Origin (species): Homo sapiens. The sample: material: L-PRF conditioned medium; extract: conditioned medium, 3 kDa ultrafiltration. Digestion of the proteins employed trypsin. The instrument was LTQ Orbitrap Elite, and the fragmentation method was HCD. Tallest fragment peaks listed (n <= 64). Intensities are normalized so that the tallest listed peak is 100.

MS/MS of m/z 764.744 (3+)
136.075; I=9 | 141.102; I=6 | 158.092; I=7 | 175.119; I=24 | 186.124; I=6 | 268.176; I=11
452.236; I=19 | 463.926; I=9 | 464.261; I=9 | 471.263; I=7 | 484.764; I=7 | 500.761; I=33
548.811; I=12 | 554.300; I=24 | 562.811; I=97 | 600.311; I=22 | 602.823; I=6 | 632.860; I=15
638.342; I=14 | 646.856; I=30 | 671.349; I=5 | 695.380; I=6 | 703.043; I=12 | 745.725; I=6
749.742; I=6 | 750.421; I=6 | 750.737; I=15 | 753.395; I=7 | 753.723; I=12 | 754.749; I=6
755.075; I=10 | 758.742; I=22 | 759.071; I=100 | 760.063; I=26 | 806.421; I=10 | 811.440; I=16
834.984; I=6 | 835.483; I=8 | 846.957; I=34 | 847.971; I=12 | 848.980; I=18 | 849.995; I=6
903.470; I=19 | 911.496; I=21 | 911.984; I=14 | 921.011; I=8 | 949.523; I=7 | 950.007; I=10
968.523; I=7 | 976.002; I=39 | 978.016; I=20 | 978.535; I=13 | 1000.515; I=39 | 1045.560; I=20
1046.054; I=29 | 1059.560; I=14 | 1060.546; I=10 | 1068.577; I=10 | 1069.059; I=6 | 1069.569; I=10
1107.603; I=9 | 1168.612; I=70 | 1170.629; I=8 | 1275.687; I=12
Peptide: (cam)-KREEAPSLRPAPPPISGGGYR (confidence 80%) or K(cam)REEAPSLRPAPPPISGGGYR (confidence 5%)
Protein: Fibrinogen beta chain (FGB, P02675) | Position in protein: 52-72 | Organism: Homo sapiens | Observed mass: 2291.210 Da
Ion assignments (top candidate):
759.071	prec-NH3+++
562.811	b9++
1168.612	y12
976.002	y19++
1000.515	y10
846.957	y17++
500.761	y10++
646.856	b11++
1046.054	y20-NH3++ isotope
175.119	y1
554.300	b9-NH3++
600.311	b4
758.742	prec-H2O+++
911.496	y18++
1045.560	y20-NH3++
978.016	b19++
903.470	y9
452.236	y9++
848.980	b15++
811.440	y16++
1059.560	b20++
911.984	b17-H2O++
638.342	b11-NH3++
703.043	y20+++
1275.687	b11-NH3
806.421	y8
136.075	immonium Y
1107.603	b9-NH3
921.011	b17++
471.263	b3
968.523	b8
949.523	b18++
484.764	b8++
158.092	y1-NH3
602.823	b10-NH3++
186.124	b1
695.380	b12++
671.349	b5